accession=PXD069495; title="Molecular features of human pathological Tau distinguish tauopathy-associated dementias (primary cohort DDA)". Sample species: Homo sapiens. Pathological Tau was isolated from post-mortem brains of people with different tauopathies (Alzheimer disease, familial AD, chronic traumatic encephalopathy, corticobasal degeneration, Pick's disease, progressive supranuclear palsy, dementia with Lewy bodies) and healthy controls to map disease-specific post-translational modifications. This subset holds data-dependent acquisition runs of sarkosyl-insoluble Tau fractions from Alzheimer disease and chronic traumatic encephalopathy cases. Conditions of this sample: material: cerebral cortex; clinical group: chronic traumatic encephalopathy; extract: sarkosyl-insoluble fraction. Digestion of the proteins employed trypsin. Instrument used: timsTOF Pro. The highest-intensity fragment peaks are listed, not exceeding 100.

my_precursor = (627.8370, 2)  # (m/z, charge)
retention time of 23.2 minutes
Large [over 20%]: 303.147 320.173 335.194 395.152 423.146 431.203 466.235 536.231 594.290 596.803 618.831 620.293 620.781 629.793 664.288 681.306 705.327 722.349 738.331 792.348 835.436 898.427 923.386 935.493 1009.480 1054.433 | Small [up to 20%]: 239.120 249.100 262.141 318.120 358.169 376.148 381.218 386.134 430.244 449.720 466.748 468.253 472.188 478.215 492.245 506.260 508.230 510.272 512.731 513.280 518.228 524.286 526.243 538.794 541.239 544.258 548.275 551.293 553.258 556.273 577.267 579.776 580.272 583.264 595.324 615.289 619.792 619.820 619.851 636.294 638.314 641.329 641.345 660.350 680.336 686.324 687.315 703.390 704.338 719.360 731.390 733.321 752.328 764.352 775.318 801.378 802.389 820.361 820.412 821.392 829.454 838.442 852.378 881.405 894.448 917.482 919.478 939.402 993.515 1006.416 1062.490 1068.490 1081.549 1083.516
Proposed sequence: YRPGSVAYVSR
Match probability: 99%
Elemental formula: C56H87N17O16
Theoretical neutral mass: 1253.6517 Da
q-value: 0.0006
Protein: ATP-citrate synthase (ACLY, P53396)
Location: 652-662
Organism: Homo sapiens
Neutral mass: 1253.659 Da
Peptide ends: one end was not made by the enzyme
Residues the ladder does not order: Y1-R2, G4-V6, S10-R11
Marked peaks: b2-NH3 303.15; b2 320.17; y9++ 468.25; y4 524.29; b5-NH3 544.26; y5 595.32; precursor-H2O++ 618.83; b6 660.35; a7 703.39; b7 731.39; y8 838.44; b8 894.45; y9-H2O 917.48; y9 935.49; b9 993.52